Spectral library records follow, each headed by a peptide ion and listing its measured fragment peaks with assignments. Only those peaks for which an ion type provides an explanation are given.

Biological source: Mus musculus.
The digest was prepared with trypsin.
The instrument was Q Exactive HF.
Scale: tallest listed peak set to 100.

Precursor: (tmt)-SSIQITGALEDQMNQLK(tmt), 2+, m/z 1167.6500
101.071   3 Q immonium | 230.170   100 cleaved tag | 242.150   3 int IQ | 243.134   2 int LE | 244.093   4 int DQ |
289.208   7 a1 | 317.202   15 b1 | 343.198   3 int QIT | 376.240   12 a2 | 376.276   50 y1 |
386.224   5 b2-H2O | 404.235   38 b2 | 489.324   19 a3 | 489.361   18 y2 | 499.308   4 b3-H2O |
517.319   32 b3 | 600.393   4 y3-NH3 | 627.370   3 b4-H2O | 645.378   73 b4 | 714.438   3 y4-NH3 |
730.469   8 a5 | 731.463   12 y4 | 758.463   20 b5 | 859.512   10 b6 | 862.505   6 y5 |
916.531   12 b7 | 959.573   4 a8 | 973.539   7 y6-NH3 | 987.567   14 b8 | 990.563   9 y6 |
1100.653   6 b9 | 1105.593   3 y7 | 1234.626   2 y8 | 1344.724   6 b11 | 1347.709   3 y9 |
1576.821   4 y12
Reliability: 0.99

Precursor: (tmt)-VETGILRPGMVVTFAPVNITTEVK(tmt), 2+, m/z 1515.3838
120.081   3 F immonium | 155.081   2 int PG | 169.134   5 int PV-CO | 197.129   5 int PV | 200.140   4 int NI-CO |
228.135   3 int NI | 230.170   100 cleaved tag | 286.123   3 int PGM | 301.244   9 a1 | 311.171   19 int PVN |
329.239   14 b1 | 376.276   83 y1 | 385.191   5 int PGMV | 424.255   5 int PVNI | 430.286   4 a2 |
458.282   17 b2 | 475.345   48 y2 | 484.259   2 int PGMVV | 559.330   8 b3 | 586.377   6 y3-H2O |
604.388   20 y3 | 616.352   20 b4 | 701.441   9 a5 | 705.436   24 y4 | 729.436   21 b5 |
741.442   2 b12^2 | 791.964   9 b13^2 | 806.484   24 y5 | 842.521   14 b6 | 856.497   3 b14-H2O^2 |
865.500   13 b14^2 | 901.017   20 b15^2 | 919.566   7 y6 | 949.544   4 b16^2 | 970.625   3 a7 |
981.595   19 b7-NH3 | 998.621   11 b7 | 999.079   4 b17^2 | 999.575   8 b17^2 isotope | 1033.607   7 y7 |
1056.100   12 b18^2 | 1112.640   2 b19^2 | 1113.143   5 b19^2 isotope | 1154.658   3 b20-NH3^2 | 1229.731   13 y9 |
1266.714   4 b10-NH3 | 1300.764   4 y10 | 1354.809   3 a11 | 1365.783   3 b11-NH3 | 1382.804   2 b11 |
1453.878   3 a12 | 1481.874   2 b12 | 1506.876   3 p-NH3^2 | 1554.932   2 a13 | 1582.931   2 b13 |
1701.995   3 a14 | 1703.000   5 a14 isotope | 1729.987   3 b14 | 1773.034   10 a15 | 1801.029   6 b15
Reliability: 0.99

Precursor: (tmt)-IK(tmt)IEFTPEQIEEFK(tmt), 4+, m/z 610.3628
101.072   17 Q immonium | 102.056   19 E immonium | 120.081   61 F immonium | 230.171   77 cleaved tag | 262.176   3 y2^2 |
315.260   4 a1 | 343.254   7 b1 | 355.162   11 int PEQ | 376.276   100 y1 | 390.202   7 int IEF |
407.303   3 b3^2 | 471.824   47 b4^2 | 523.346   40 y2 | 545.358   33 b5^2 | 586.877   22 b6-H2O^2 |
595.882   53 b6^2 | 634.376   4 y3-H2O | 652.388   23 y3 | 708.930   28 b8^2 | 763.421   3 y4-H2O |
772.959   12 b9^2 | 781.430   21 y4 | 894.513   3 y5 | 942.638   8 b4 | 1089.705   4 b5 |
1190.754   10 b6
Reliability: 0.99

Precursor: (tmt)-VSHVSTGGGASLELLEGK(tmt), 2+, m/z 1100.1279
110.072   9 H immonium | 197.104   3 int SH-CO | 201.124   2 int SL | 207.089   2 int SH-H2O | 209.140   5 int HV-CO |
225.099   19 int SH | 230.170   100 cleaved tag | 237.135   4 int HV | 243.134   2 int LE | 301.244   27 a1 |
306.156   2 int SHV-H2O | 324.167   10 int SHV | 329.239   35 b1 | 330.166   2 int SLE | 376.276   18 y1 |
388.276   6 a2 | 398.261   6 b2-H2O | 411.199   2 int SHVS | 416.271   44 b2 | 433.298   54 y2 |
506.275   4 b9^2 | 525.336   33 a3 | 535.320   14 b3-H2O | 541.794   4 b10^2 | 544.330   4 y3-H2O |
553.331   71 b3 | 562.341   28 y3 | 576.305   6 b11-H2O^2 | 585.311   5 b11^2 | 624.404   14 a4 |
632.848   2 b12-H2O^2 | 634.390   2 b4-H2O | 652.399   31 b4 | 675.425   18 y4 | 706.375   2 b13^2 |
711.437   2 a5 | 721.421   5 b5-H2O | 739.432   12 b5 | 788.509   14 y5 | 812.488   3 a6 |
822.471   4 b6-H2O | 840.479   4 b6 | 897.502   3 b7 | 899.546   2 y6-H2O | 917.554   9 y6 |
954.528   4 b8 | 1011.543   4 b9 | 1030.637   4 y7 | 1091.116   2 p-H2O^2 | 1117.669   7 y8 |
1141.619   2 a11 | 1151.605   3 b11-H2O | 1169.610   3 b11 | 1188.712   2 y9 | 1245.729   2 y10 |
1254.699   2 a12 | 1282.695   2 b12 | 1302.748   3 y11 | 1303.753   3 y11 isotope | 1359.771   6 y12 |
1411.739   6 b13 | 1460.823   3 y13 | 1524.819   2 b14 | 1525.826   2 b14 isotope | 1529.843   2 y14-H2O |
1547.851   9 y14 | 1637.901   2 b15 | 1646.923   2 y15
Reliability: 0.99